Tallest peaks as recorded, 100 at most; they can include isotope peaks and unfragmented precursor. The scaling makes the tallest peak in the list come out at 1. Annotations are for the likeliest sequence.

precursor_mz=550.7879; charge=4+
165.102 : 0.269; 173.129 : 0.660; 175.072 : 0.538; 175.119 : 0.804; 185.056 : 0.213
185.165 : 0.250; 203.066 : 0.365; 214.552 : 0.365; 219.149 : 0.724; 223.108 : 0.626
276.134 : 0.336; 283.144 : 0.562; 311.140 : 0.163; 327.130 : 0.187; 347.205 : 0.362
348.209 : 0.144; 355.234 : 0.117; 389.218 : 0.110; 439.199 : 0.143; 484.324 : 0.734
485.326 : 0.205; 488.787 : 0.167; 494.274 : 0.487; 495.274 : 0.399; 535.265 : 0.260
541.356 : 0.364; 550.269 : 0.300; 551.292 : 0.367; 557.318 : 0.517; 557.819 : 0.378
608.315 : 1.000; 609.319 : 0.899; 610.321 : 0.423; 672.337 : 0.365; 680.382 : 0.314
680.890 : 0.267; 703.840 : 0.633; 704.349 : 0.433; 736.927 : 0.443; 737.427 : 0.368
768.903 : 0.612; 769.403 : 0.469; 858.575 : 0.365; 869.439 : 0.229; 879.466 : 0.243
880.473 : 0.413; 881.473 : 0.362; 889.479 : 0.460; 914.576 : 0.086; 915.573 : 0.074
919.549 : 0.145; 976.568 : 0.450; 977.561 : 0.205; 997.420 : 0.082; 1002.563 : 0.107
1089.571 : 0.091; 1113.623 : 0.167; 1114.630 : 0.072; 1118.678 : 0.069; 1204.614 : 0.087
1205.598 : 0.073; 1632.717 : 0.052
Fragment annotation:
175.072	a2
175.119	y1
185.056	b2-H2O
203.066	b2
389.218	internal FQL
484.324	y4
485.326	y4 isotope
488.787	y9^2+
557.318	y10^2+
557.819	y10^2+ isotope
680.382	y12^2+
680.890	y12^2+ isotope
736.927	y13^2+
737.427	y13^2+ isotope
919.549	y8
976.568	y9
1113.623	y10
1114.630	y10 isotope
Possible peptides: {"DSSYFQLFVHGGHLQPVLR": "highly likely"}
Mods: none
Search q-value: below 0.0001
Species: Mus musculus
Observed mass: 2199.122 Da
Stretches of unproven order: D1-S2, S3-Q6, F8-V9, G12-Q15, P16-L18
Further peaks fit a co-eluting peptide: FYQDTISALNFTAR, 3+, precursor 549.61. Ions: b2 311.140, y3 347.205, b3 439.199, y4 494.274, y5 608.315, y8 879.466

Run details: Species: Mus musculus. The study asks how the Xist-binding protein SPEN mediates gene silencing during X-chromosome loss of activity in mouse embryos and embryonic stem cells. Proteomics after GFP-trap pull-down from nuclear extracts was used to identify protein partners of SPEN's SPOC domain. Recorded for this sample: material: nuclear extract; extract: GFP-trap immunoprecipitate. The proteins underwent trypsin digestion. Measured on Q Exactive HF-X (HCD).